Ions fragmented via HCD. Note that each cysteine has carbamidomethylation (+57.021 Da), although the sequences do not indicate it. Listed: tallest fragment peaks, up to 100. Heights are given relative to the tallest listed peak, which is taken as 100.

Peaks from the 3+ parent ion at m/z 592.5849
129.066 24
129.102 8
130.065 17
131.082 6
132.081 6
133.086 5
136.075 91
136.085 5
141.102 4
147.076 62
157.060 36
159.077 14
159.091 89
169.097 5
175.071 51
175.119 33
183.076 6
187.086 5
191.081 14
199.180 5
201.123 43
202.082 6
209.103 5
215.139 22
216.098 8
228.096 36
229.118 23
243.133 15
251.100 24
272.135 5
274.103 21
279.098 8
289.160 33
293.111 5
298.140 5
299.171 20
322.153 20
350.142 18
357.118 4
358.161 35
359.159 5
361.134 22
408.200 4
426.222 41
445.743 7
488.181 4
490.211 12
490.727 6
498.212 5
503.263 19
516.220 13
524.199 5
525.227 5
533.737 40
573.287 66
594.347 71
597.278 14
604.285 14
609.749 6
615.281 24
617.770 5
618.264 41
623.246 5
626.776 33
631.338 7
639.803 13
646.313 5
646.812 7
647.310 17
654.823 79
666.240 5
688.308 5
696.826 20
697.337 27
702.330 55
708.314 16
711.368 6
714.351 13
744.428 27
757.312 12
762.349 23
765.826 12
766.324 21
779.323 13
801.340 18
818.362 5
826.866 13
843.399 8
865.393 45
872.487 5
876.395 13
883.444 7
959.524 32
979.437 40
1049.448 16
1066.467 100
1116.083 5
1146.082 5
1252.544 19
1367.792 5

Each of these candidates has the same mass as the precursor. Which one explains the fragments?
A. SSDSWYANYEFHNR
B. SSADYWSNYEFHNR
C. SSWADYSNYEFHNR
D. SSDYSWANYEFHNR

Best fit: B
Ion matches (b and y): 9 for A, 17 for B, 13 for C and 9 for D.

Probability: 99%
Marked peaks:
175.119: y1
289.160: y2
426.222: y3
573.287: y4
702.330: y5
865.393: y6
979.437: y7
1066.467: y8
533.737: y8^2
1252.544: y9
626.776: y9^2
708.314: y10^2
765.826: y11^2
801.340: y12^2
175.071: b2
361.134: b4
524.199: b5
272.135: y2-NH3
1049.448: y8-NH3
525.227: y8-NH3^2
617.770: y9-H2O^2
618.264: y9-NH3^2
757.312: y11-NH3^2
157.060: b2-H2O
228.096: b3-H2O
147.076: a2
131.082: internal-SA-CO
159.077: internal-SA
202.082: internal-SN
251.100: internal-DY-CO
274.103: internal-SAD
279.098: internal-DY
293.111: internal-YE
136.075: immonium Y
159.091: immonium W
766.324: y11^2 isotope